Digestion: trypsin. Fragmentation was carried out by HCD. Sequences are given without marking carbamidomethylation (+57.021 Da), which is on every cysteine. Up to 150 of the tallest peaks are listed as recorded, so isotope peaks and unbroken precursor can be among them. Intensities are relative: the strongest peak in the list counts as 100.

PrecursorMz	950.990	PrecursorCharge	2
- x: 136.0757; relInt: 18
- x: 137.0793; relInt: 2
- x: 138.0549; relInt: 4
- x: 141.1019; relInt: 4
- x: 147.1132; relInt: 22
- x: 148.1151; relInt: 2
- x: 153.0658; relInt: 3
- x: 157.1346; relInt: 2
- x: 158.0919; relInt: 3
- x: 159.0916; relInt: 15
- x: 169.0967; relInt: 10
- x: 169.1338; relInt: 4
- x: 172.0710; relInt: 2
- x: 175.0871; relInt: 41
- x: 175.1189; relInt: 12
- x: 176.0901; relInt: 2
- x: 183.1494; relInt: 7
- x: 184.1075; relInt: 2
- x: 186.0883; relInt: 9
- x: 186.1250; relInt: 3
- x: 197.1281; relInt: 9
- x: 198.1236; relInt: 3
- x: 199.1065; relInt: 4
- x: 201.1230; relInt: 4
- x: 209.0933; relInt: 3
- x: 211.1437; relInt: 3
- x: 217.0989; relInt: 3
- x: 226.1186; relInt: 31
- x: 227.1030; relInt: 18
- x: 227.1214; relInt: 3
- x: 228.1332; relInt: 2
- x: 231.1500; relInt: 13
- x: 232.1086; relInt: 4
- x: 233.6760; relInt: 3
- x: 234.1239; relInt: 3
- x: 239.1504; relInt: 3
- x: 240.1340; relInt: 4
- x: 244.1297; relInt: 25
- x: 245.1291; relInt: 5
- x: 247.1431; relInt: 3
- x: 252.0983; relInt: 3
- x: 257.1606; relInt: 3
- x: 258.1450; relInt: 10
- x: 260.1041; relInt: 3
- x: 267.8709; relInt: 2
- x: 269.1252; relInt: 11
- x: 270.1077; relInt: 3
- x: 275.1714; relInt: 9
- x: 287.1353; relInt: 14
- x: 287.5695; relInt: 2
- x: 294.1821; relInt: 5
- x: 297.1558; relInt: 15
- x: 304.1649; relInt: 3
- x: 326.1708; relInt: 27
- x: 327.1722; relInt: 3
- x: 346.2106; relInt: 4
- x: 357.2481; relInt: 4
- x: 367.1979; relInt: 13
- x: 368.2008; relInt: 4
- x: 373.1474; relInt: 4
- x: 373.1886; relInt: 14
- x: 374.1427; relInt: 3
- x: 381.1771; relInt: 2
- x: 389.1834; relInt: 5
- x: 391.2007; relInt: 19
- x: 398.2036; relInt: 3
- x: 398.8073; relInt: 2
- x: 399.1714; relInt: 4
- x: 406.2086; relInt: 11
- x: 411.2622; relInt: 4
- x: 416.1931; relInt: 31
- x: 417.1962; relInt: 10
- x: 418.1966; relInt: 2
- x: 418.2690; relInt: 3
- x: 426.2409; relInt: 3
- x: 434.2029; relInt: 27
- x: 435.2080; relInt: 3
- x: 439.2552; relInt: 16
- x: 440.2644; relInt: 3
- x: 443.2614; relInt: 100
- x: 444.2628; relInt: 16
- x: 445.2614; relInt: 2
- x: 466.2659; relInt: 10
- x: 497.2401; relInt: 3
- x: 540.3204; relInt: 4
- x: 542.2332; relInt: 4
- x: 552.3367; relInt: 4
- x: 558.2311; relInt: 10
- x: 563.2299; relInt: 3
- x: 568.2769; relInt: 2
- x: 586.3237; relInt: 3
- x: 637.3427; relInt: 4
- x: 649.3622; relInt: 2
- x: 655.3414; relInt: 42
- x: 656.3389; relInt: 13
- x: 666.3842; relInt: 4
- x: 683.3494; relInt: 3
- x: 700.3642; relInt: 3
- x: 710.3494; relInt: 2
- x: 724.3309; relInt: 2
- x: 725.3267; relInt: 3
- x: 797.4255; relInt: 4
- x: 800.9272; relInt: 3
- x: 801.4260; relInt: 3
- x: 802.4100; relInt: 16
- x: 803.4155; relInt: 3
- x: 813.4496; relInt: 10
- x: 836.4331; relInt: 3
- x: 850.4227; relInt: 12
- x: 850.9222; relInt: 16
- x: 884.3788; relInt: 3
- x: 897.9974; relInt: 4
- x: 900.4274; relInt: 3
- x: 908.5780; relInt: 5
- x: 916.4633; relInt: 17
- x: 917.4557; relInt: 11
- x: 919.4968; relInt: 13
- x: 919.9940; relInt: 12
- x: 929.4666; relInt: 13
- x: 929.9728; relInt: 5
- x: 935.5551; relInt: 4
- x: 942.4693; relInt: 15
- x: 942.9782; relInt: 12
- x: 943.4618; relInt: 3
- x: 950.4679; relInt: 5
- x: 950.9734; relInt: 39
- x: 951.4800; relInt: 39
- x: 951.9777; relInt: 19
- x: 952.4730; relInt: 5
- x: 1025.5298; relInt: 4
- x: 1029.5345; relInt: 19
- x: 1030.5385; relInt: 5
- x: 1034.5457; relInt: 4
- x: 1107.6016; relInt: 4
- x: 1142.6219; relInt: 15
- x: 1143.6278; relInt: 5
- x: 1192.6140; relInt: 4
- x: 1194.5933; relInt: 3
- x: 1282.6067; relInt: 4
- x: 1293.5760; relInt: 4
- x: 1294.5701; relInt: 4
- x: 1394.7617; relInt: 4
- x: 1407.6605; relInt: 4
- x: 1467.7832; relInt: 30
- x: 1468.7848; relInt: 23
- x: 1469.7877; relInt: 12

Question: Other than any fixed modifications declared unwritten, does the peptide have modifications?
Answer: Yes: carbamylation on the N-terminus.

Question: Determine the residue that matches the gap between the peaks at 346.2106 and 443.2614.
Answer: The residue matching the gap of 97.0508 is proline (P), residue mass 97.0528.

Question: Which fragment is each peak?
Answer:
147.1132 → y1
275.1714 → y2
346.2106 → y3
443.2614 → y4
655.3414 → y6
802.4100 → y7
1029.5345 → y9
1142.6219 → y10
1467.7832 → y13
287.1353 → b2
434.2029 → b3
257.1606 → y2-18
258.1450 → y2-17
269.1252 → b2-18
270.1077 → b2-17
416.1931 → b3-18
406.2086 → a3
297.1558 → int(PAQ)
326.1708 → int(PEV)
381.1771 → int(PDPA)
439.2552 → int(PEVI)
552.3367 → int(PEVII)
666.3842 → int(PEVIIN)
148.1151 → y1+i
327.1722 → int(PEV)+i
417.1962 → b3-18+i
418.1966 → b3-18+2i
435.2080 → b3+i
444.2628 → y4+i
656.3389 → y6+i
803.4155 → y7+i
1030.5385 → y9+i
1143.6278 → y10+i
1468.7848 → y13+i
1469.7877 → y13+2i

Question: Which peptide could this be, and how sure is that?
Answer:
  [+43.0058]-DKFPEVIINFPDPAQK - near certain, 99%